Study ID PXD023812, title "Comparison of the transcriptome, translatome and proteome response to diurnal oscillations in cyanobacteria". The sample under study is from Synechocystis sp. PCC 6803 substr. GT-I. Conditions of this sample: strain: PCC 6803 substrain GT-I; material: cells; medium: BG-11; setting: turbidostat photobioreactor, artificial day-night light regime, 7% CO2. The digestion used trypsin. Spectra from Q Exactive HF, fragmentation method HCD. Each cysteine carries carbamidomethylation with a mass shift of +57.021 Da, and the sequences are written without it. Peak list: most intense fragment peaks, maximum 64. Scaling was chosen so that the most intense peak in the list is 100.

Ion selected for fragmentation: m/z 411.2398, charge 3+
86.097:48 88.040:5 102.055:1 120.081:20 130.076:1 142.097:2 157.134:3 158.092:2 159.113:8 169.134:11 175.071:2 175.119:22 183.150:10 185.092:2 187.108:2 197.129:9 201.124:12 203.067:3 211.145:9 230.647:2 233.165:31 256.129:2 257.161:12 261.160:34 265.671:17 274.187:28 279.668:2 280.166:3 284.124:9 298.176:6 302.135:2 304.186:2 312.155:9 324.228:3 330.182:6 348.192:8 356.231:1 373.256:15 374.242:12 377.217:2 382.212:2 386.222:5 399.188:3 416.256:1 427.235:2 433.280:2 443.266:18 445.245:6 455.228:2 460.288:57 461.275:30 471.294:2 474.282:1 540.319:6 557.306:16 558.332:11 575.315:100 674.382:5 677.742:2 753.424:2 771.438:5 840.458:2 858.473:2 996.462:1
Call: IFISPVDSVVR
Probability: 99%
Modified residues: none; Molecular formula: C57H94N14O16; Monoisotopic mass: 1230.6972 Da; Precursor mass error: +0.3 ppm; Bonds covered: 9 of 10; Taxon: Synechocystis sp.; Measured neutral mass: 1230.698 Da; Residues whose order the peaks leave open: I1-F2
Fragment annotation: immonium L/I = 86.097, immonium D = 88.040, immonium F = 120.081, y1-NH3 = 158.092, int(SV-CO) = 159.113, int(PV-CO) = 169.134, int(DS-CO) = 175.071, y1 = 175.119, int(SP) = 185.092, int(SV) = 187.108, int(PV) = 197.129, int(IS) = 201.124, int(DS) = 203.067, y4(2+) = 230.647, a2 = 233.165, y2-NH3 = 257.161, b2 = 261.160, y2 = 274.187, int(ISP-H2O) = 280.166, int(VDS-H2O) = 284.124, int(ISP) = 298.176, int(VDS) = 302.135, int(PVD) = 312.155, int(FIS-H2O) = 330.182, int(FIS) = 348.192, b3-H2O = 356.231, y3 = 373.256, b3 = 374.242, y7-H2O(2+) = 377.217, y7(2+) = 386.222, int(SPVD) = 399.188, a4 = 433.280, b4-H2O = 443.266, int(FISP) = 445.245, y4 = 460.288, b4 = 461.275, b5-H2O = 540.319, y5-H2O = 557.306, b5 = 558.332, y5 = 575.315, y6 = 674.382, y7-H2O = 753.424, y7 = 771.438, y8-H2O = 840.458, y8 = 858.473